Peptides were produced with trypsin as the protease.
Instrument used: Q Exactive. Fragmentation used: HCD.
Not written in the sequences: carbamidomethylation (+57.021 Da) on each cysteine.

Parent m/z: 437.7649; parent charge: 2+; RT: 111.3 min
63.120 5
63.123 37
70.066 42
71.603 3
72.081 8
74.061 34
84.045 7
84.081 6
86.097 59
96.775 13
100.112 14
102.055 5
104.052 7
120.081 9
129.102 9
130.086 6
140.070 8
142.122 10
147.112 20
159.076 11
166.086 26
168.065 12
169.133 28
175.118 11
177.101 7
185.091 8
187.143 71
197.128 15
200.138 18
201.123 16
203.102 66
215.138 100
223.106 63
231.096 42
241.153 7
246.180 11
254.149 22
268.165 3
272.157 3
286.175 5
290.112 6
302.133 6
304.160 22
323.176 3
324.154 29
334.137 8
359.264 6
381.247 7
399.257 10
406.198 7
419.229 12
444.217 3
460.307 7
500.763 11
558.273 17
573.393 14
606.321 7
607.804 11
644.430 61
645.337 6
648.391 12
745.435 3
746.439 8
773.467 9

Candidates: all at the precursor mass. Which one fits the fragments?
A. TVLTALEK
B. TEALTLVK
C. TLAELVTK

Pick B, TEALTLVK. Matched fragment ions of the b and y series: 3 for A, 9 for B and 5 for C.

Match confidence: secure, 99%
Ion assignments: y1 = 147.11 | y2 = 246.18 | y3 = 359.26 | y4 = 460.31 | y5 = 573.39 | y6 = 644.43 | y7 = 773.47 | b2 = 231.10 | b3 = 302.13 | y1-18 = 129.10 | y1-17 = 130.09 | a1 = 74.06 | a2 = 203.10 | internal ALT-18 = 268.17 | internal ALT = 286.18 | internal ALTL = 399.26 | imm(V) = 72.08 | imm(E-18) = 84.05 | imm(K-17) = 84.08 | imm(L/I) = 86.10 | imm(E) = 102.06